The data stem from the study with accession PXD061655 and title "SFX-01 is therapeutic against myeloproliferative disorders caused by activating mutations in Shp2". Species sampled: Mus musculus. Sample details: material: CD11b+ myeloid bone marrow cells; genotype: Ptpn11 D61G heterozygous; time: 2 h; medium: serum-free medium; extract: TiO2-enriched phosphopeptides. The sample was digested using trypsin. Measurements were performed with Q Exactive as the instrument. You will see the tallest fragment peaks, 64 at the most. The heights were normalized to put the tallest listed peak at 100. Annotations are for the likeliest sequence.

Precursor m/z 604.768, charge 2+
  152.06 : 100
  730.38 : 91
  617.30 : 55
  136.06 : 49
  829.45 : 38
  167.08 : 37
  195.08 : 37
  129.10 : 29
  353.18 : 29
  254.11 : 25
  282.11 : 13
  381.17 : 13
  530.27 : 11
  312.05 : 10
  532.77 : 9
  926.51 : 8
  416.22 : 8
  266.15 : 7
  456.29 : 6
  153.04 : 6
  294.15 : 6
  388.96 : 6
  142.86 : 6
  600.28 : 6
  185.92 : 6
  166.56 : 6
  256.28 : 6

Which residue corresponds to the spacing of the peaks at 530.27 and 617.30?
That is a gap of 87.03, so it matches serine (S) (residue mass 87.03).

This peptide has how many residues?
Its length is 11 residues.

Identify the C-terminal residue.
Arginine, symbol R.

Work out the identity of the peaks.
282.11 b3-H3PO4+ | 381.17 b4-H3PO4+ | 416.22 y4+ | 530.27 y5+ | 600.28 y6-NH3+ | 617.30 y6+ | 730.38 y7+ | 829.45 y8+

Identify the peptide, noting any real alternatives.
DS[+79.9663]PVLSNSGPR (99%)

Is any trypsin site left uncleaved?
None present.

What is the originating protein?
Endoplasmic reticulum transmembrane helix translocase (Atp13a1, Q9EPE9), residues 895 to 905; number of other genes with the same peptide: 1.

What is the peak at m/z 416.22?
At m/z 416.22: y4+, corresponding to the last 4 residues (SGPR), charge 1+.

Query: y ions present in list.
y4, y5, y6, y7 and y8.